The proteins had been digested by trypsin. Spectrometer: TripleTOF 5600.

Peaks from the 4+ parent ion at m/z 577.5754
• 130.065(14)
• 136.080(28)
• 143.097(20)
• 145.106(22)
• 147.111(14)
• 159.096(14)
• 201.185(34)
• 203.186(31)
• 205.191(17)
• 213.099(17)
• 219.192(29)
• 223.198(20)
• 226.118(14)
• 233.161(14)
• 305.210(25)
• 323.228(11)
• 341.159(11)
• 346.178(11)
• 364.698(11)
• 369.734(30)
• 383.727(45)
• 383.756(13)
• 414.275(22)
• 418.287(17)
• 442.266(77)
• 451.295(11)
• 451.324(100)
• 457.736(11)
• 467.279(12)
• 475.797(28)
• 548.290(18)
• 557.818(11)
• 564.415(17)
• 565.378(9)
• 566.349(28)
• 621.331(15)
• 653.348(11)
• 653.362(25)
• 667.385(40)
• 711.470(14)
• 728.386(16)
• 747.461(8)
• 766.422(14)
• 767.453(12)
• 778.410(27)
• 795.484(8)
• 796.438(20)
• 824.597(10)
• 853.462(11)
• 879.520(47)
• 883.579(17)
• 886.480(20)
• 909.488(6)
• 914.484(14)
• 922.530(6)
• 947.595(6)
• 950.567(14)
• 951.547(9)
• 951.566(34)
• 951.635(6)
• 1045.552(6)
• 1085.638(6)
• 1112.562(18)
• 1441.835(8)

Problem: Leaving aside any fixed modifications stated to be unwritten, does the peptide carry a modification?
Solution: Yes, as follows: an iTRAQ 8-plex tag on the N-terminus and an iTRAQ 8-plex tag on K15.

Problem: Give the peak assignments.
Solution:
y(1) +K[iTRAQ8plex]	451.324
y(2) +D	566.349
y(3) +T	667.385
y(4) +E	796.438
b(1) +[iTRAQ8plex]-H	442.266
b(3) +PN	653.362
b(4)++ +I	383.727
b(5) +L	879.520
b(6) +A	950.567
b(6)++	475.797
y(4)-H2O	778.410
b(6)-NH3++	467.279
a(1)	414.275
tag ion	305.210

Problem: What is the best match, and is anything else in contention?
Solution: [iTRAQ8plex]-HPNILAYIDGLETDK[iTRAQ8plex]
Chance of being right: 0.99

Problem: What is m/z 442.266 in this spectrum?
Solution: The ion at m/z 442.266 is b(1), corresponding to the first residue (H), charge 1+.

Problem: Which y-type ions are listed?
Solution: y1, y2, y3 and y4.

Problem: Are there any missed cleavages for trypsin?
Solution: There are none.